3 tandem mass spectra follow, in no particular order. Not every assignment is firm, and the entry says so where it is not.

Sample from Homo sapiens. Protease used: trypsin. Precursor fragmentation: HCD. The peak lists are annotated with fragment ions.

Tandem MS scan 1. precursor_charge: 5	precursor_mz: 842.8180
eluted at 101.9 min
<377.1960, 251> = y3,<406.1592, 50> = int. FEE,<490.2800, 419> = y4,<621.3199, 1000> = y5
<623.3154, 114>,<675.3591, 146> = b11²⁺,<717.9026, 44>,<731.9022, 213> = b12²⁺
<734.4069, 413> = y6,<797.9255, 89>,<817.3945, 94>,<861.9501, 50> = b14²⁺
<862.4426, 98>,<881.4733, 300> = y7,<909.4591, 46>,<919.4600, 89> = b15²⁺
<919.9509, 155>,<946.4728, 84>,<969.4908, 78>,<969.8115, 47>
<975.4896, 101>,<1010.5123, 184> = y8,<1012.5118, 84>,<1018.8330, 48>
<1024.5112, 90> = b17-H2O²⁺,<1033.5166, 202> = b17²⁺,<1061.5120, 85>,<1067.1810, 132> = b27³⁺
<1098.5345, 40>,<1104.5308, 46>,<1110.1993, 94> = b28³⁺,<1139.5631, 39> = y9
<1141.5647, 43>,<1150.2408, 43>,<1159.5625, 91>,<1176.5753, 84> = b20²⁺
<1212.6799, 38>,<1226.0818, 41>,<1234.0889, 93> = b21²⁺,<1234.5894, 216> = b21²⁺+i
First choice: KENKNEKVIEHIMEDLDTNADKQLSFEEFIMLMAR picked at isotope +1
Confidence: 0.80
Next best: KENKNEKVIEHIMEDLDTN[Deamidated]ADKQLSFEEFIMLMAR (0.05); another sequence or form (0.15)
Deamidation and a 13C precursor both add about 1 Da.
Species: Homo sapiens
Neutral mass: 4209.054 Da (M+1 peak)

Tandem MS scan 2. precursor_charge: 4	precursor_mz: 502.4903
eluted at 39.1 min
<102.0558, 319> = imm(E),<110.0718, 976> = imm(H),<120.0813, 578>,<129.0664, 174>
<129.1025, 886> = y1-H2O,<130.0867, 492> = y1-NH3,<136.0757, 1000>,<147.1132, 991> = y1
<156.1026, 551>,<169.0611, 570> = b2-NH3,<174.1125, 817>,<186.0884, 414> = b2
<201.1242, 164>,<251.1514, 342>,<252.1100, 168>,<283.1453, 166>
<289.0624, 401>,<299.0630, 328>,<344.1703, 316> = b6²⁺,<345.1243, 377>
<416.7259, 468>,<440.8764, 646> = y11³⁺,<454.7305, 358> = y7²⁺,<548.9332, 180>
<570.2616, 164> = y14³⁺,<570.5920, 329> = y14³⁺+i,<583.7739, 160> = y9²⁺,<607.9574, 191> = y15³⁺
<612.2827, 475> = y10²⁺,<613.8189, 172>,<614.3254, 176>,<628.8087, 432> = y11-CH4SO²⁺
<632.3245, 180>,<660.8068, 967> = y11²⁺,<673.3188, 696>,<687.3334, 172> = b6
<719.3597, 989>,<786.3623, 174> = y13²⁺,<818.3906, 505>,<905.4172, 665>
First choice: GQLHHNPGEETRLEM[Oxidation]DK
Confidence: 0.99
Next best: none
Species: Homo sapiens
Neutral mass: 2005.932 Da

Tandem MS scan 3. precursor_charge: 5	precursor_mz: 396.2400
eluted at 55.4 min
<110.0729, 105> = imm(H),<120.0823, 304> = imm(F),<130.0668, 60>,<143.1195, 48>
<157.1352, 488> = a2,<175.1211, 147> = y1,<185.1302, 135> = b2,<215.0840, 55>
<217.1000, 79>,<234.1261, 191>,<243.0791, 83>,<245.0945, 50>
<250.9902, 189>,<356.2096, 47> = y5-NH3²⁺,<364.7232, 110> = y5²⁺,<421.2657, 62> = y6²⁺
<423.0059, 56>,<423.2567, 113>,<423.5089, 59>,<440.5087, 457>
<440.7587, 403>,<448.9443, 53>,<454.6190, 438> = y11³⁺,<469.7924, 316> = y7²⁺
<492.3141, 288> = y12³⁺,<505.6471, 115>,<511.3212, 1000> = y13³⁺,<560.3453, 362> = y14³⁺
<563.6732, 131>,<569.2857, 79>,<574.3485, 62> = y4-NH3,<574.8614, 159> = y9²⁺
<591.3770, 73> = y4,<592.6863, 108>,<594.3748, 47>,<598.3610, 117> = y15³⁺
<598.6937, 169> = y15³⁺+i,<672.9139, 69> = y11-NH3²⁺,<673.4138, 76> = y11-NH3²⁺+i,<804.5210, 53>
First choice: ALNFGLGRPLPLHFLRR
Confidence: 0.90
Next best: none
Species: Homo sapiens
Neutral mass: 1976.164 Da